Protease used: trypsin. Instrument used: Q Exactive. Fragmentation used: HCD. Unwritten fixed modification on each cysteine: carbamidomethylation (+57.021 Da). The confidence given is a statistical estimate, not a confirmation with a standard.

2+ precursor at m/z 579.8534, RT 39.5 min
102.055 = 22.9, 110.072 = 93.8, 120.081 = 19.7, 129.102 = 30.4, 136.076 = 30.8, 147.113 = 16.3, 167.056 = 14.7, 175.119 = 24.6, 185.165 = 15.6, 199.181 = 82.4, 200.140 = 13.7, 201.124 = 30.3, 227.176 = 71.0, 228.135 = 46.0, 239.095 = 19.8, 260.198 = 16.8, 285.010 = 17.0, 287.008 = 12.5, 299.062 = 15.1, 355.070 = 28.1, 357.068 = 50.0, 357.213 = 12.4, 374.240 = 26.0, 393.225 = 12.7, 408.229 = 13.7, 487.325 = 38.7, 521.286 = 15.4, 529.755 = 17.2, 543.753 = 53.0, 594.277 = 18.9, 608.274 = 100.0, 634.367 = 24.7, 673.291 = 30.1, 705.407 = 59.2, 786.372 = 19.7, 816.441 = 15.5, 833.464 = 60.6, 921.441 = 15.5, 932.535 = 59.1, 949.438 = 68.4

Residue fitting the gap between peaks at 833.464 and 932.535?
The separation is 99.071, consistent with valine (V) at residue mass 99.068.

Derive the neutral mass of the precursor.
Multiplying (m/z − 1.00728) by 2 gives a neutral mass of 1157.692 Da.

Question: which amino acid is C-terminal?
Arginine, i.e. R.

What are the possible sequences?
LLVQALQAFR
Confidence in the match: confident, 99%
Other possibilities: -

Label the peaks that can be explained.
{"a2": 199.18, "b2": 227.18, "y7": 833.46, "y6": 705.41, "y8": 932.54, "y5": 634.37, "y1": 175.12, "immonium F": 120.08, "y7-NH3": 816.44, "y4": 521.29, "y3": 393.23}
Probably co-isolated: TREGNDLYHEMIESGVINLK [z=4] - y1 147.11, y2 260.20, y3 374.24, y4 487.33, b6 673.29, b7 786.37, b8 949.44